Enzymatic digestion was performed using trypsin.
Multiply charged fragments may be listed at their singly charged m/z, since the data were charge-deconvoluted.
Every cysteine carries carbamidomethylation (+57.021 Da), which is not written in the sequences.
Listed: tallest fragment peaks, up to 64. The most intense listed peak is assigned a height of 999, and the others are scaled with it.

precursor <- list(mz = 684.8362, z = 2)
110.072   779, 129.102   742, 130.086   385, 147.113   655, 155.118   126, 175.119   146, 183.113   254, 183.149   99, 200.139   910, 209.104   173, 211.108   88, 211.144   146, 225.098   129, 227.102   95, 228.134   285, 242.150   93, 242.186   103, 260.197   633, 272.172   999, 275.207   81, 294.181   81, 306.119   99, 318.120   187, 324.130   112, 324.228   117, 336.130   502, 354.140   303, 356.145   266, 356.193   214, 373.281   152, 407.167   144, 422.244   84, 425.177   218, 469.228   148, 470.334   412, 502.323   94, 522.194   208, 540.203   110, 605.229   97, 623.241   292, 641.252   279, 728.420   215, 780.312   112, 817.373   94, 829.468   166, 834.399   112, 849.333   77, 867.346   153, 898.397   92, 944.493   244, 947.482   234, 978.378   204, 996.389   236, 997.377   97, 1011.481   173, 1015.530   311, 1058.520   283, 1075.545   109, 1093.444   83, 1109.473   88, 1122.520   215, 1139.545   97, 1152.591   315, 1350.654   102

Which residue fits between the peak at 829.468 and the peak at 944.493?
That is a gap of 115.025, so it matches aspartate (D) (residue mass 115.027).

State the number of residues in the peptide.
It contains 12 residues.

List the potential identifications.
ESHADTPEEILK
Confidence: 99%
Close rivals: nothing close

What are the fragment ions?
147.113	y1
260.197	y2
373.281	y3
502.323	y4
728.420	y6
829.468	y7
944.493	y8
1015.530	y9
1152.591	y10
354.140	b3
425.177	b4
540.203	b5
641.252	b6
867.346	b8
996.389	b9
1109.473	b10
129.102	y1-H2O
130.086	y1-NH3
242.186	y2-H2O
336.130	b3-H2O
407.167	b4-H2O
522.194	b5-H2O
623.241	b6-H2O
849.333	b8-H2O
978.378	b9-H2O
209.104	HA internal
225.098	SH internal
227.102	PE internal
324.130	HAD internal
356.145	PEE internal
469.228	PEEI internal
110.072	immonium H

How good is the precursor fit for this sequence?
The theoretical value, m/z 684.8357, yields a relative error of +0.7 ppm.